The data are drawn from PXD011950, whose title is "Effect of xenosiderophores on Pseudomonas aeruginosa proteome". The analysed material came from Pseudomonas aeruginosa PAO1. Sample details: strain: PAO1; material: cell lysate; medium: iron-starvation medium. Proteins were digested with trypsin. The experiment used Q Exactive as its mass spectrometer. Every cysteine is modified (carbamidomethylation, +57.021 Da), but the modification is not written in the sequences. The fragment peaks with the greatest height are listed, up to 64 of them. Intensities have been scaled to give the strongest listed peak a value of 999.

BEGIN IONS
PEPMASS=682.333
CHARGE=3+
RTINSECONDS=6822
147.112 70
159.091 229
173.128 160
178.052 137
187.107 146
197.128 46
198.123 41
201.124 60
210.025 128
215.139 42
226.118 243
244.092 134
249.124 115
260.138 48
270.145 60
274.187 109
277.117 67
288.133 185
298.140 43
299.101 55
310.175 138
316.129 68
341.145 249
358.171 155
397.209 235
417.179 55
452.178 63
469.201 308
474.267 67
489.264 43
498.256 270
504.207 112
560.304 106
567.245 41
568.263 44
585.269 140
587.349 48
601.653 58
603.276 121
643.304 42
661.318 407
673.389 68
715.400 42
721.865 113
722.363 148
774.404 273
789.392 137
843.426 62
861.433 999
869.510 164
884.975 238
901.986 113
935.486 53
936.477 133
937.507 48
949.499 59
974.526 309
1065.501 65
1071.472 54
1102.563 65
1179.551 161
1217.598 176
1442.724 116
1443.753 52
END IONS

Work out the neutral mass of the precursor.
In daltons, 2043.977, from (m/z − 1.00728) × 3.

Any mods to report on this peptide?
None to report.

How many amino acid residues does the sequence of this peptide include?
The peptide has 17 residues.

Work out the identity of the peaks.
147.112 = y1, 159.091 = Imm-W, 173.128 = internal-LS-CO, 187.107 = b2, 198.123 = internal-PQ-CO, 201.124 = internal-LS, 226.118 = internal-PQ, 244.092 = internal-QD, 260.138 = internal-TW-CO, 270.145 = b3-H2O, 288.133 = internal-TW, 310.175 = y2, 316.129 = internal-WE, 341.145 = internal-PQD, 397.209 = y3, 417.179 = internal-TWE, 469.201 = internal-PQDQ, 498.256 = y4, 504.207 = internal-STWE, 585.269 = b5-H2O, 603.276 = b5, 643.304 = y5-H2O, 661.318 = y5, 721.865 = y12²⁺, 722.363 = y12²⁺ 13C, 774.404 = y6, 843.426 = y7-H2O, 861.433 = y7, 974.526 = y8, 1071.472 = b9, 1102.563 = y9, 1217.598 = y10, 1442.724 = y12

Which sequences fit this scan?
1. VSTWEPQDQLSLYTSYK (high)